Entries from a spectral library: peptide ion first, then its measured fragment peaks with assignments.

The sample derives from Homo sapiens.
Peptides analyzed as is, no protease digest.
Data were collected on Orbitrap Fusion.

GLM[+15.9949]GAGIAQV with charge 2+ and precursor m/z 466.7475
84.044	205	imm. Q-NH3
86.096	477	imm. L/I
89.071	41	?
90.055	108	?
101.071	161	imm. Q
110.071	52	?
118.086	267	y1
120.081	72	?
132.102	77	?
136.076	109	?
143.118	157	a2
171.113	86	b2
173.128	95	?
183.113	88	?
200.103	165	internal-AQ
201.124	51	?
205.064	64	internal-M[+15.9949]G
219.134	36	?
228.135	168	y2-H2O
229.118	151	y2-NH3
246.145	130	y2
249.160	90	?
276.102	50	internal-M[+15.9949]GA
277.155	82	?
300.156	79	y3-NH3
317.182	120	y3
318.148	62	b3
319.111	48	?
333.123	48	internal-M[+15.9949]GAG
370.209	40	internal-GIAQ
382.209	69	b5-CH4SO
401.185	41	?
418.213	71	a5
439.232	123	b6-CH4SO
446.207	204	b5
485.217	37	b6-H2O
487.287	96	y5
500.296	46	?
503.229	111	b6
552.315	95	b7-CH4SO
556.839	159	?
569.342	64	?
570.836	119	?
588.317	109	a7
592.358	308	?
598.302	176	b7-H2O
606.355	999	?
615.346	76	y7
616.313	405	b7
618.358	95	?
623.352	84	b8-CH4SO
641.890	158	?
655.889	642	?
669.340	85	b8-H2O
687.349	411	b8
701.328	63	?
704.375	82	?
714.322	64	?
731.443	71	?
797.398	39	b9-H2O
798.391	41	?
801.353	73	?
815.408	628	b9
914.476	54	?
Confidence in the match: confident

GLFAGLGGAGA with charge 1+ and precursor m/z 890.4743
143.117	176	a2
147.076	92	y2
169.133	92	?
171.113	143	b2
183.113	97	?
186.087	102	internal-GGA
191.118	107	internal-FA-CO
197.128	106	?
211.180	176	?
219.113	157	internal-FA
228.134	176	internal-GLG
231.113	102	?
239.175	171	?
243.109	124	internal-GGAG
254.150	156	?
259.180	117	?
271.177	129	?
273.160	83	?
276.134	164	internal-FAG
287.176	100	?
299.171	199	internal-AGLG
311.171	118	?
314.145	116	?
318.181	155	b3
328.198	185	?
332.157	120	y5
344.197	245	?
356.193	165	?
361.223	97	a4
384.261	85	?
386.244	144	?
389.218	83	b4
399.235	80	?
401.219	232	?
412.255	73	?
418.245	254	a5
427.230	99	?
445.240	129	y6
446.240	245	b5
457.281	169	?
458.239	105	?
472.256	91	?
484.251	91	?
502.261	276	y7
514.303	165	?
531.329	249	a6
541.313	86	b6-H2O
559.324	287	b6
571.325	112	?
573.299	216	y8
588.351	114	a7
598.336	96	b7-H2O
613.310	89	?
616.346	179	b7
645.372	92	a8
655.356	144	b8-H2O
673.366	196	b8
716.408	130	a9
720.366	118	y9
726.393	404	b9-H2O
744.404	999	b9
783.414	116	b10-H2O
801.426	384	b10
872.462	481	prec-H2O
Confidence in the match: confident